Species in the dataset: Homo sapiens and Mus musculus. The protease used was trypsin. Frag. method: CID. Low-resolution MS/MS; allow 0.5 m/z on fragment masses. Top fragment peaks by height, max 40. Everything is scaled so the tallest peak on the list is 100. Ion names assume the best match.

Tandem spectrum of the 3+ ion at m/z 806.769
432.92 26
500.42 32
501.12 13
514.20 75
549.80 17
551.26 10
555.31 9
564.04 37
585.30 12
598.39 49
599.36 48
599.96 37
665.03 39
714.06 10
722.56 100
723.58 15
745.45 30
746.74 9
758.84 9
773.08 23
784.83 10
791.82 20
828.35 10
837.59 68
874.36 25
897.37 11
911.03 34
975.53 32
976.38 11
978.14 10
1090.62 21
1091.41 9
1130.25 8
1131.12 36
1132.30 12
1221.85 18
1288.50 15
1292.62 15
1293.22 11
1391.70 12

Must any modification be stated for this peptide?
Yes, report a TMT 6/10/11-plex tag on the N-terminus and a TMT 6/10/11-plex tag on K1.

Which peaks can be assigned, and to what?
598.39: y6; 745.45: y7; 874.36: y8; 975.53: y9; 1090.62: y10; 1292.62: y12; 1391.70: y13; 432.92: b3^2; 514.20: b4^2; 564.04: b5^2; 665.03: b7^2; 773.08: b9^2; 837.59: b10^2; 911.03: b11^2; 828.35: b10-H2O^2; 722.56: b8^2 or a2; 976.38: y9+i

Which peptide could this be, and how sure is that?
(tmt)-K(tmt)YNYVAMDTEFPGVVAR
Posterior probability: 0.99
Other candidates: none in contention

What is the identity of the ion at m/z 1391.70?
The signal at m/z 1391.70 corresponds to y13, namely the last 13 residues (VAMDTEFPGVVAR), charge 1+.

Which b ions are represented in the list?
b3, b4, b5, b7, b9, b10 and b11.

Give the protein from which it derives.
CCR4-NOT transcription complex subunit 7 (CNOT7, Q9UIV1, Homo sapiens), residues 33 to 49 (shared; other genes: 1).